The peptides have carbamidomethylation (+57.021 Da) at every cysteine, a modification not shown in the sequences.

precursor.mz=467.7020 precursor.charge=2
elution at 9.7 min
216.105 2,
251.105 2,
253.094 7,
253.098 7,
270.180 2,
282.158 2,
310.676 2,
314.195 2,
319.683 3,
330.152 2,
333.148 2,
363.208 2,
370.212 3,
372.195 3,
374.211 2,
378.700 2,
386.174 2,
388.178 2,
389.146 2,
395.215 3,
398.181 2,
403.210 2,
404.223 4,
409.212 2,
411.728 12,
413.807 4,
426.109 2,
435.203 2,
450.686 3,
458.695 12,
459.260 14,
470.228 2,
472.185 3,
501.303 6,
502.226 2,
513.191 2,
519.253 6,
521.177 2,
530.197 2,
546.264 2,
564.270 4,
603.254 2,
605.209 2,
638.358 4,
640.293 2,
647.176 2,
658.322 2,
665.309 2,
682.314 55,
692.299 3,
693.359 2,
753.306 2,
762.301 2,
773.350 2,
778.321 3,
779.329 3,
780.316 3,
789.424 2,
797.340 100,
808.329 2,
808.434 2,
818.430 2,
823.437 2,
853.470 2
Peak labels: y4 (519.253), y5 (682.314), y6 (797.340), b2 (253.094), b4 (530.197), y3-NH3 (388.178), y4-NH3 (502.226), y5-NH3++ (333.148), y6-H2O (779.329), y6-NH3 (780.316), p-H2O++ (458.695)
Top hit: HDYNTER
Assignment confidence: 99%
Modifications: none
Precursor error: -4.9 ppm
Intensity explained: 57%
Bond coverage: 4 of 6
Observed mass: 933.389 Da
Order taken from the database: T5-R7

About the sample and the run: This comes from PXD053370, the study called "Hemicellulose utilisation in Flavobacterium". Sample from Flavobacterium sp. F52. Sample details: strain: DSM2064 (UW101); material: whole cells; medium: minimal A medium with glucose. Digestion enzyme: trypsin. Mass spectrometer: Orbitrap Fusion.